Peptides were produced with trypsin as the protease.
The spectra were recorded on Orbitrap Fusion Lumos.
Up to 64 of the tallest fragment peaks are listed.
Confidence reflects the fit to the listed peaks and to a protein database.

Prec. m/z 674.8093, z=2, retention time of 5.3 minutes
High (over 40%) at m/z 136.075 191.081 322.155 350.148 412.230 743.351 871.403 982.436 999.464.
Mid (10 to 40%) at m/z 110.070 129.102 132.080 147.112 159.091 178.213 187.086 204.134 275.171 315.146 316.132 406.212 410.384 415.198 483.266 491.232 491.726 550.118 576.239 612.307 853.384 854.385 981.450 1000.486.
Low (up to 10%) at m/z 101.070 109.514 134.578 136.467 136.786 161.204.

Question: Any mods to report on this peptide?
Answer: No, none to report.

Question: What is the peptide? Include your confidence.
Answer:
1. YWQQMEAHAGK - 99%

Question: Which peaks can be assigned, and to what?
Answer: y1 (147.112), y2 (204.134), y3 (275.171), y4 (412.230), y5 (483.266), y6 (612.307), y7 (743.351), y8 (871.403), y9 (999.464), b2 (350.148), y1-H2O (129.102), y8-NH3 (854.385), y9-H2O (981.450), y9-NH3 (982.436), y9-H2O²⁺ (491.232), y9-NH3²⁺ (491.726), a2 (322.155), WQ internal (315.146), immonium Q (101.070), immonium H (110.070), immonium Y (136.075), immonium W (159.091)

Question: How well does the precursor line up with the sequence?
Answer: theoretical_mz=674.8088; error=+0.8 ppm.

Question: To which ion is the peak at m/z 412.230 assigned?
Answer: m/z 412.230 is assigned as y4, that is, the last 4 residues (HAGK), charge 1+.

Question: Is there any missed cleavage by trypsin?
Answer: No missed sites.